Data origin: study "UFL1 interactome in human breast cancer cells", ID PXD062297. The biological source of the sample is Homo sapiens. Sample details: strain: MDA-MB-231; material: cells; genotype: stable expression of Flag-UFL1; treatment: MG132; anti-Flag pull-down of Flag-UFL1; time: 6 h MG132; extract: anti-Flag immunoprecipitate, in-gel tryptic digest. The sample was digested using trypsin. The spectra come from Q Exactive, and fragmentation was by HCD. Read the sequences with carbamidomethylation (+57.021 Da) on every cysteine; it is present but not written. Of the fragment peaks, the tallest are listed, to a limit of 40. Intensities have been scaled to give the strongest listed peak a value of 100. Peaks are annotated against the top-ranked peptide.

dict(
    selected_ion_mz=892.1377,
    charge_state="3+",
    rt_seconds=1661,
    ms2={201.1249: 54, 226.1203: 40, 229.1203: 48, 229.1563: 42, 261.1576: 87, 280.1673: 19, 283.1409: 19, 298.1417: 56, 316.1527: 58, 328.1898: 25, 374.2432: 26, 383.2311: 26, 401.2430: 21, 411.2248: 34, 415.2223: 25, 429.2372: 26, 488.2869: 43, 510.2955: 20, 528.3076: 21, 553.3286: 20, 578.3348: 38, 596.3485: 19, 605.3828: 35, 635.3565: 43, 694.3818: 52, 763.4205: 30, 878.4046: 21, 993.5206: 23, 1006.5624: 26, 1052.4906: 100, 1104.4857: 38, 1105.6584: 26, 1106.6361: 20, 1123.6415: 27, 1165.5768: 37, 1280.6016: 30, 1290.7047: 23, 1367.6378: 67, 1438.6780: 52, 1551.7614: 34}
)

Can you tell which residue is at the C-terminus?
K, lysine.

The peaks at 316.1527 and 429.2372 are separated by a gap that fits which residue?
Spacing 113.0845 -> leucine or isoleucine (L/I), residue mass 113.0841.

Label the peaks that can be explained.
ion	m/z
y2	261.1576
y3	374.2432
y4	488.2869
y5	635.3565
y6	763.4205
y8	1052.4906
y9	1165.5768
y10	1280.6016
y11	1367.6378
y12	1438.6780
y13	1551.7614
b2	229.1203
b3	316.1527
b4	429.2372
b5	528.3076
b11	1123.6415
b3-18	298.1417
b4-18	411.2248
b5-18	510.2955
b10-18	1006.5624
a2	201.1249
a4	401.2430
int PQ	226.1203
int GPQ	283.1409
int DSIV	415.2223

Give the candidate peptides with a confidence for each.
LDSIVGPQLTVLASDICEQFNINK 99%